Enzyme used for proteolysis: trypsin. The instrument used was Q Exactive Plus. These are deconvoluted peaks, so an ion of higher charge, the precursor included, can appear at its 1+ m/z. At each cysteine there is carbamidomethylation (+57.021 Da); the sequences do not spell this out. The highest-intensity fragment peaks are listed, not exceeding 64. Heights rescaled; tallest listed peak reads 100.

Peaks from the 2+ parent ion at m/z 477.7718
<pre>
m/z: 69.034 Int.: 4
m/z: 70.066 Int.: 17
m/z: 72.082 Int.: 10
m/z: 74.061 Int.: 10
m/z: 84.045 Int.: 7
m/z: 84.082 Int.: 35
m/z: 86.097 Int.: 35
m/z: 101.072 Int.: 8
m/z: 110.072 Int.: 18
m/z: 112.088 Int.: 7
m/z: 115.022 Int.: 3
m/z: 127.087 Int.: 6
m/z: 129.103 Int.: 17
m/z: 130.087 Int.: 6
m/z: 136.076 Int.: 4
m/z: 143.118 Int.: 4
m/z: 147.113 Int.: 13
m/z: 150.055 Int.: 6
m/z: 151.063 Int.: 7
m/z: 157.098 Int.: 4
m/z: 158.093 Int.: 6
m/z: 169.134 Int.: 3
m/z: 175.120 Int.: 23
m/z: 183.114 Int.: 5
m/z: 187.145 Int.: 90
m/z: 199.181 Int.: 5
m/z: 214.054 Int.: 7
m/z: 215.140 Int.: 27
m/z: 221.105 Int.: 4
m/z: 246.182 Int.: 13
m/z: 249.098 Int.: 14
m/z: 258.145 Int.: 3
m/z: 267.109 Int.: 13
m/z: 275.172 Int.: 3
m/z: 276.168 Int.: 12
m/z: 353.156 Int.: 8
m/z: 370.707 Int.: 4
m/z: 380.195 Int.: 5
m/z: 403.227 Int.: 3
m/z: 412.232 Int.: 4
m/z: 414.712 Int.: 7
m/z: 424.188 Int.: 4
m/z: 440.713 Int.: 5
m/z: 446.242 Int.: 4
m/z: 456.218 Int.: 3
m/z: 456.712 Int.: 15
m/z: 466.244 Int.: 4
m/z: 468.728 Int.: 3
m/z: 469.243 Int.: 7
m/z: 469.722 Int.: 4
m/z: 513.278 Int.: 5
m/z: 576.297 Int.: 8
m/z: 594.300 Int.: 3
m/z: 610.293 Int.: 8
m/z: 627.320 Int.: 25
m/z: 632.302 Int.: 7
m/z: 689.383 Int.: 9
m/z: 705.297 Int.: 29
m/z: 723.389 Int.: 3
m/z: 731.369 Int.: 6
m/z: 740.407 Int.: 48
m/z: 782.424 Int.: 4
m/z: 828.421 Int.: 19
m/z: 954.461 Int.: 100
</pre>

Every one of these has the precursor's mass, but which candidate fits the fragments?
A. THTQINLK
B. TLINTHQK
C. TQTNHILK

B fits best. Matches (b and y ions) = 1 for A, 8 for B and 1 for C.

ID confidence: 99%
Explained peaks: a1 = 74.061, immonium Q-NH3 = 84.045, immonium K-NH3 = 84.082, immonium L/I = 86.097, immonium Q = 101.072, immonium H = 110.072, y1-H2O = 129.103, y1-NH3 = 130.087, y1 = 147.113, a2 = 187.145, b2 = 215.140, y2-NH3 = 258.145, y2 = 275.172, int(NTH) = 353.156, y6++ = 370.707, y3 = 412.232, int(INTH) = 466.244, y4 = 513.278, y5-NH3 = 610.293, y5 = 627.320, y6 = 740.407